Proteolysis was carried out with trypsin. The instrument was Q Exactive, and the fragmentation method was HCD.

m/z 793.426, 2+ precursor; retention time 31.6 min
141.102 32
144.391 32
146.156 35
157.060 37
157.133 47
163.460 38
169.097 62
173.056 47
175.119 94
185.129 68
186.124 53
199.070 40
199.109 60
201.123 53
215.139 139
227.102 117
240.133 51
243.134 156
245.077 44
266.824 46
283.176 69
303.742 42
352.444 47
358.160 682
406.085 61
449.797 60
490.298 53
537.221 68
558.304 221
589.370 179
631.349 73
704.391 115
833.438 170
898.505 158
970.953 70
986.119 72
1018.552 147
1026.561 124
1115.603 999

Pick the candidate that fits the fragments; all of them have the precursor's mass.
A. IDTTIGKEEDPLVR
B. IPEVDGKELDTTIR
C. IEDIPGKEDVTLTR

Answer: C, IEDIPGKEDVTLTR. Matched ions (b and y): 1 for A, 2 for B and 10 for C.

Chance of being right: 0.99
Peaks accounted for: 175.119: y1, 186.124: int GK, 201.123: int VT, 215.139: a2, 243.134: b2, 245.077: int ED, 283.176: int PGK, 358.160: b3, 490.298: y4, 558.304: y10^2+, 589.370: y5, 704.391: y6, 833.438: y7, 1018.552: y9, 1115.603: y10